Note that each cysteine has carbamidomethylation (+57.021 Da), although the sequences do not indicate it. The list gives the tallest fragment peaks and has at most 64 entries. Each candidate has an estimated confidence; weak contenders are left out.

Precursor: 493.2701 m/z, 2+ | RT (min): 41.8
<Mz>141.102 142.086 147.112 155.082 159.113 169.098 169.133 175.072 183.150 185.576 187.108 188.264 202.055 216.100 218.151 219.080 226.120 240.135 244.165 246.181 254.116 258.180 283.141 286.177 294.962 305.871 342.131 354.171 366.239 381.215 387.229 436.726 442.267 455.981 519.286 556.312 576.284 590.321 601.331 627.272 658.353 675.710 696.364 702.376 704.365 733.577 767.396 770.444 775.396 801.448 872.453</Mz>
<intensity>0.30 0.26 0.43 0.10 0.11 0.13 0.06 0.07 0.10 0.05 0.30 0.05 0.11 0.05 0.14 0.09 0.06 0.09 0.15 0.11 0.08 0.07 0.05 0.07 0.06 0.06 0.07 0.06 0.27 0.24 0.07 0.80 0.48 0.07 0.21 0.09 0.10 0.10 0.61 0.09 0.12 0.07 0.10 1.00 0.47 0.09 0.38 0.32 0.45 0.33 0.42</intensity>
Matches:
1. IPANASGEVK (very high)
PTMs: none | Molecular formula: C42H72N12O15 | Precursor error: +1.7 ppm | Backbone bonds with an ion: 7 of 9 | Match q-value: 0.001 | From protein: Putative secreted protein (Bd3024, Q6MIX1) | Location: 49-58 | Species: Bdellovibrio bacteriovorus | Precursor neutral mass: 984.526 Da | Order not shown by the fragments: S6-E8
Assigned peaks: y(1) (147.112) | a(2) (183.150) | int(ASG) (216.100) | y(2) (246.181) | int(PAN) (283.141) | y(9) 2+ (436.726) | y(5) (519.286) | y(6) (590.321) | y(7) (704.365) | y(8) (775.396) | y(9) (872.453)

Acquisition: Experimental condition: organism: Bdellovibrio bacteriovorus; material: cells; extract: whole cell extract; method: Q Exactive, HCD, 120 min gradient. Digestion was done with trypsin. For these spectra the fragmentation method was HCD.